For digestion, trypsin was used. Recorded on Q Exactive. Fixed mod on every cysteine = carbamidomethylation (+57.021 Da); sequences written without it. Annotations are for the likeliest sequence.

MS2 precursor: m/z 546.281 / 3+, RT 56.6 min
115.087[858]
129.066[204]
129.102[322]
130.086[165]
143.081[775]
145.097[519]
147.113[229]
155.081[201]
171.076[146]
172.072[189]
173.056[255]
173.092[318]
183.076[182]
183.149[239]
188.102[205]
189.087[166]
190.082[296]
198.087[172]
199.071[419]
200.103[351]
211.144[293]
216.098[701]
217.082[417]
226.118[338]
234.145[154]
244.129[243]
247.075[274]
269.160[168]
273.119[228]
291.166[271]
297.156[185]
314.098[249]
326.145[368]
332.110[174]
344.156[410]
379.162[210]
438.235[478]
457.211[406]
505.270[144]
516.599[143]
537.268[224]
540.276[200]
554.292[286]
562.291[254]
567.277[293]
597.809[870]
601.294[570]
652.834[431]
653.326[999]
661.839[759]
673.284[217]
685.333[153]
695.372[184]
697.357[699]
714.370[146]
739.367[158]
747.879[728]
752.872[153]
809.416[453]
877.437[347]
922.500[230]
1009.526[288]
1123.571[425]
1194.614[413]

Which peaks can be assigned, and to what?
147.113 → y1+
234.145 → y2+
291.166 → y3+
438.235 → y4+
567.277 → y5+
695.372 → y6+
809.416 → y7+
922.500 → y8+
1009.526 → y9+
505.270 → y9++
1123.571 → y10+
562.291 → y10++
1194.614 → y11+
597.809 → y11++
661.839 → y12++
697.357 → y13++
747.879 → y14++
143.081 → b2+
244.129 → b3+
129.102 → y1-H2O+
130.086 → y1-NH3+
652.834 → y12-H2O++
653.326 → y12-NH3++
739.367 → y14-NH3++
226.118 → b3-H2O+
297.156 → b4-H2O+
115.087 → a2+
540.276 → prec-H2O+++
145.097 → AT-CO internal
155.081 → AT-H2O internal
173.092 → AT internal
200.103 → AQ internal
273.119 → ANS internal

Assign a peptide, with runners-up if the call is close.
AATAQANSLNKEFGSK
ID confidence: secure
Runners-up: nothing close

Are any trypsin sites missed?
1 found, after K11.

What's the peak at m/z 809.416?
That's y7+ at m/z 809.416, in other words the last 7 residues (NKEFGSK), charge 1+.